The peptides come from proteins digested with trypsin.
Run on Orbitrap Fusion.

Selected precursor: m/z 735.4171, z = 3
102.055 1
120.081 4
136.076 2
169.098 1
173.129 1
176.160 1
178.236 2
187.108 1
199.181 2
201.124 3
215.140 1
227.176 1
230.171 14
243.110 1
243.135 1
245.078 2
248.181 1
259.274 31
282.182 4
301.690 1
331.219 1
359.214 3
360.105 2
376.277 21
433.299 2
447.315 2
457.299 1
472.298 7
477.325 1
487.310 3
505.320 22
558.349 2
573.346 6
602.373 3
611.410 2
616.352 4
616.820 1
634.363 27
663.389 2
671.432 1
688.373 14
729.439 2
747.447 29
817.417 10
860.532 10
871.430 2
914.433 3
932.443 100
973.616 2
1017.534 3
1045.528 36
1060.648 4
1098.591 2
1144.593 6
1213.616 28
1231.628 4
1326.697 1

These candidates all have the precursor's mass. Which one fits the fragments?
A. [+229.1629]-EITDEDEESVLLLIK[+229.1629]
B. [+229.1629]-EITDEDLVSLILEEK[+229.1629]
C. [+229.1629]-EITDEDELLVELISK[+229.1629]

The answer is B, [+229.1629]-EITDEDLVSLILEEK[+229.1629].

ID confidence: 99%
Peak assignments:
* 102.055 = immonium E
* 169.098 = internal VS-H2O
* 173.129 = internal SL-CO
* 187.108 = internal VS
* 199.181 = internal LI-CO
* 201.124 = internal SL
* 215.140 = internal IT
* 227.176 = internal LI
* 230.171 = cleaved tag
* 243.135 = internal LE
* 245.078 = internal DE
* 331.219 = a1
* 359.214 = b1
* 360.105 = internal DED
* 376.277 = y1
* 472.298 = b2
* 487.310 = y6^2+
* 505.320 = y2
* 573.346 = b3
* 616.352 = y3-H2O
* 634.363 = y3
* 688.373 = b4
* 729.439 = y4-H2O
* 747.447 = y4
* 817.417 = b5
* 860.532 = y5
* 914.433 = b6-H2O
* 932.443 = b6
* 973.616 = y6
* 1017.534 = a7
* 1045.528 = b7
* 1060.648 = y7
* 1144.593 = b8
* 1213.616 = b9-H2O
* 1231.628 = b9
* 1326.697 = b10-H2O